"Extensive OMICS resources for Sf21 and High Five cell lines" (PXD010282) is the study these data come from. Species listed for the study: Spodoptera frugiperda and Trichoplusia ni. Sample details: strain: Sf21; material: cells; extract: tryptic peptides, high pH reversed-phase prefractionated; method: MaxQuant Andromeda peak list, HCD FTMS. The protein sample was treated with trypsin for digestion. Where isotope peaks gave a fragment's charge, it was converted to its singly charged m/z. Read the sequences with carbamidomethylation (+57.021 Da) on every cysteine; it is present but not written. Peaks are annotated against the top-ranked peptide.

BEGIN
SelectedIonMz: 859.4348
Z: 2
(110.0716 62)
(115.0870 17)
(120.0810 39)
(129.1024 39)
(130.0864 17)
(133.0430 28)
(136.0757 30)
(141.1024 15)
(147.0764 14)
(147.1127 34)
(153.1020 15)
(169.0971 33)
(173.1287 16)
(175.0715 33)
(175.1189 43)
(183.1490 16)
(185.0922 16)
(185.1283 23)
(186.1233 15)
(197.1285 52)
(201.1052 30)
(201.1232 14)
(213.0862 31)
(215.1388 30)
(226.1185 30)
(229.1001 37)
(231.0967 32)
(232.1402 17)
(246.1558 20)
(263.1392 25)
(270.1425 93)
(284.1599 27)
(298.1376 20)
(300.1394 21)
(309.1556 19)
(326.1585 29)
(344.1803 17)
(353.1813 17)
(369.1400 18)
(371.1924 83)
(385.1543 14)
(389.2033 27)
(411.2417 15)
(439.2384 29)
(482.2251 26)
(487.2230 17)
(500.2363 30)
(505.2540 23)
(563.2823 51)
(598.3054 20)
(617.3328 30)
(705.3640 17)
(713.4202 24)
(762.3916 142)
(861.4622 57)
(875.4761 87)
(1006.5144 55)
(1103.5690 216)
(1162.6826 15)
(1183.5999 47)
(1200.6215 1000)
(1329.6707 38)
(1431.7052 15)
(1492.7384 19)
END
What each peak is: y1 +R (175.12), y2 +G (232.14), y4 +CL (505.25), y6 +TV (705.36), y7 +G (762.39), y8 +I (875.48), y9 +M (1006.51), y10 +P (1103.57), y11 +P (1200.62), y12 +E (1329.67), b2 +SS (175.07), b4 +LT (389.20), y11-NH3 (1183.60), b3-H2O (270.14), b4-H2O (371.19), b5-H2O (500.24), a2 (147.08), int(SL-CO) (173.13), int(LT-H2O) (197.13), int(PM-CO) (201.11), int(SL) (201.12), int(TE-H2O) (213.09), int(LT) (215.14), int(PM) (229.10), int(TE) (231.10), int(LTE) (344.18), int(PPMI) (439.24), imm. C(cam) (133.04)
Peptide call: SSLTEPPMIGTVCLGR - 99%
PTMs: only the fixed ones; Elemental formula: C72H124N20O24S2; Theoretical neutral mass: 1716.8539 Da; Mass error: +0.7 ppm; Precursor neutral mass: 1716.855 Da; Specificity: one end was not made by the enzyme; Residues whose order the peaks leave open: L3-T4, T11-V12, C13-L14